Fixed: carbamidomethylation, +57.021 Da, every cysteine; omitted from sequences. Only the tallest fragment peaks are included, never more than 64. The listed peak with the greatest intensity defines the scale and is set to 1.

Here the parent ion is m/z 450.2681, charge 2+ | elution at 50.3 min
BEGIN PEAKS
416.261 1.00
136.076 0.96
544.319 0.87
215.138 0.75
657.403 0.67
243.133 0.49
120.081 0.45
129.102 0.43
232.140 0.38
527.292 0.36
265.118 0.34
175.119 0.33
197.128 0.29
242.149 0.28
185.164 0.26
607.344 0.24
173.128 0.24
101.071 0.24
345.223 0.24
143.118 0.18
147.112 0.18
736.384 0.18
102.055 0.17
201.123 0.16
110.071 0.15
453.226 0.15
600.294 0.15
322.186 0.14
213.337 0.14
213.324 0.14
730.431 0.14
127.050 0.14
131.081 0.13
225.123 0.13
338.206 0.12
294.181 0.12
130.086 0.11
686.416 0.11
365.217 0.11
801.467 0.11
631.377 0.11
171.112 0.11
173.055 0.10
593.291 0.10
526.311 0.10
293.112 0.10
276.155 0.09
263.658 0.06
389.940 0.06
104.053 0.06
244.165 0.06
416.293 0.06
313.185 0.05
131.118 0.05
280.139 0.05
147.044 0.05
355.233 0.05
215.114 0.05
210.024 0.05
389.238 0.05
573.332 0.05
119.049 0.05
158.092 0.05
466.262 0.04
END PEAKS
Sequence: ELLQAIGR
Confidence: confident
Next best: none
Theoretical neutral mass: 898.5236 Da
Explained intensity: 49%
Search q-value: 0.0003
Source protein: Coiled-coil domain-containing protein 177 (Ccdc177, Q3UHB8)
Location: 641-648
Measured neutral mass: 898.522 Da
Ions assigned:
Imm-Q: 101.07
a1: 102.06
internal-IG-CO: 143.12
y1-NH3: 158.09
internal-IG: 171.11
y1: 175.12
y2-NH3: 215.11
a2: 215.14
b2-H2O: 225.12
y2: 232.14
internal-LQ: 242.15
b2: 243.13
internal-LQA: 313.19
b3-H2O: 338.21
y3: 345.22
internal-LLQ: 355.23
y4: 416.26
b4-H2O: 466.26
y5-NH3: 527.29
y5: 544.32
y6: 657.40

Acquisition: Source organism: Mus musculus. Recorded for this sample: material: brain lysate; extract: RNA pulldown eluate (biotin elution). Proteins were digested with trypsin. The peptides were measured on Q Exactive HF.